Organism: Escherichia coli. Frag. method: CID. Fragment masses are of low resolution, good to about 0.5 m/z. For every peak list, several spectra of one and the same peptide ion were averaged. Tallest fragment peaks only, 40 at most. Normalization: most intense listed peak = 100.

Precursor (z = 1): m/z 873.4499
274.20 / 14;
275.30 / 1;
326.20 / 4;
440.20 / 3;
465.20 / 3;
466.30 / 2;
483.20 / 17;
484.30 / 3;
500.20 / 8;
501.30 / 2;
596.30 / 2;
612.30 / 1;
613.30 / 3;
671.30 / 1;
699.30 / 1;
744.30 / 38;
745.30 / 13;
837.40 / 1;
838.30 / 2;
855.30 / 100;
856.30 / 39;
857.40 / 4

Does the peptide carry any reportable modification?
No modification to report.

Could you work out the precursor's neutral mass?
Multiplying (m/z − 1.00728) by 1 gives a neutral mass of 872.443 Da.

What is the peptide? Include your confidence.
EMLPEVR (0.99)

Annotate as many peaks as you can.
274.20: y2, 500.20: y4, 613.30: y5, 744.30: y6, 483.20: y4-NH3, 855.30: precursor-H2O, 484.30: y4-NH3 isotope, 501.30: y4 isotope, 745.30: y6 isotope

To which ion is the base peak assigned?
The peak at m/z 855.30 comes from precursor-H2O, that is, the whole peptide after loss of water.

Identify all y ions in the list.
y2, y4, y5 and y6.

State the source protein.
Glycerol kinase (glpK, P0A6F3), residues 213 to 219.

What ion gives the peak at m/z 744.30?
Ion y6 is the peak at m/z 744.30: the last 6 residues (MLPEVR), charge 1+.